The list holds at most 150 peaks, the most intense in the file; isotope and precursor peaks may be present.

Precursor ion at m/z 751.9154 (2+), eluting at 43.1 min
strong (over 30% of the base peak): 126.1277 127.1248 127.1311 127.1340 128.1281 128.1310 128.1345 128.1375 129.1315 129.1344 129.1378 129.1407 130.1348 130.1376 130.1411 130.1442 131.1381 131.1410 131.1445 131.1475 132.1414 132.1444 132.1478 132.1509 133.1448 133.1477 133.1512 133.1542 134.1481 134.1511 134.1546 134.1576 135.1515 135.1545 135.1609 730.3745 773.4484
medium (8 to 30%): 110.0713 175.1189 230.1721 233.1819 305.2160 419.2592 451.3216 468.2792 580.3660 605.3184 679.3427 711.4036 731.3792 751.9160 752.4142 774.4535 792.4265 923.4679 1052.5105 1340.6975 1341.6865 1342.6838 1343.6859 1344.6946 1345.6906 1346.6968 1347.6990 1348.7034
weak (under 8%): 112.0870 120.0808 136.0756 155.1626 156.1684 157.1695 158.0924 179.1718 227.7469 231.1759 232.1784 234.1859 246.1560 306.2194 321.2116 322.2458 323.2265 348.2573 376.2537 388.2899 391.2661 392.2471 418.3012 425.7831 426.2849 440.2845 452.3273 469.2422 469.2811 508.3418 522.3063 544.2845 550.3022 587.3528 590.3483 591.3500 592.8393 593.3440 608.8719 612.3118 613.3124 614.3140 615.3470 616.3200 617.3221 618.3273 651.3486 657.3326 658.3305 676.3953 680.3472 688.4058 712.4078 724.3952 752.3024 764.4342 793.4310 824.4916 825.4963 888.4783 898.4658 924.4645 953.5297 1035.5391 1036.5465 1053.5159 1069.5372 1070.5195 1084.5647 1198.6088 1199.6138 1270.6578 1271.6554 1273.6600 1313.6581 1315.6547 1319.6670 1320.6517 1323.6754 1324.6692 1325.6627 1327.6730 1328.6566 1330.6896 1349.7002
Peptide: [TMTpro]-NMELMEK[TMTpro]
Probability: 99%
Modified residues: a TMTpro tag on the N-terminus and a TMTpro tag on K7
Chemical formula: C52[13C]14H113N11[15N]4O19S2
Calculated mass: 1501.8130 Da
Explained intensity: 81%
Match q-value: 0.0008
Species: Homo sapiens
Residues whose order the peaks leave open: none
Ions assigned: reporter ion at 132.1444 | reporter ion at 133.1477 | reporter ion at 134.1511 | reporter ion at 135.1609 | reporter ion at 129.1407 | reporter ion at 133.1542 | reporter ion at 135.1545 | reporter ion at 131.1410 | reporter ion at 127.1340 | reporter ion at 131.1475 | reporter ion at 132.1509 | reporter ion at 128.1310 | reporter ion at 130.1442 | reporter ion at 128.1375 | reporter ion at 134.1576 | reporter ion at 134.1481 | reporter ion at 130.1376 | reporter ion at 129.1344 | reporter ion at 133.1448 | reporter ion at 132.1414 | reporter ion at 128.1345 | reporter ion at 132.1478 | reporter ion at 130.1348 | reporter ion at 127.1248 | reporter ion at 127.1311 | reporter ion at 126.1277 | reporter ion at 130.1411 | reporter ion at 133.1512 | reporter ion at 128.1281 | reporter ion at 129.1315 | reporter ion at 129.1378 | reporter ion at 131.1445 | reporter ion at 134.1546 | reporter ion at 131.1381 | reporter ion at 135.1515 | parent(2+) at 751.9160 | parent(2+)+i at 752.4142 | b3 at 679.3427 | cleaved tag at 305.2160 | y1 at 451.3216 | b4 at 792.4265 | b1 at 419.2592 | y3 at 711.4036 | b5 at 923.4679 | y2 at 580.3660 | b6 at 1052.5105 | y4 at 824.4916 | b2 at 550.3022 | b4+i at 793.4310 | b3+i at 680.3472 | a3 at 651.3486 | a2 at 522.3063 | b5+i at 924.4645 | y5 at 953.5297 | b6+i at 1053.5159 | y3+i at 712.4078 | a4 at 764.4342 | y6 at 1084.5647 | y1+i at 452.3273 | a1 at 391.2661 | y4+i at 825.4963 | cleaved tag+i at 306.2194

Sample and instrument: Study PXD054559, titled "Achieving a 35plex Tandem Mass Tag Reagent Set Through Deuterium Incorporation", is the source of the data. The analysed material came from Homo sapiens. Sample details: material: cells. Proteolysis: trypsin. The fragmentation method was HCD.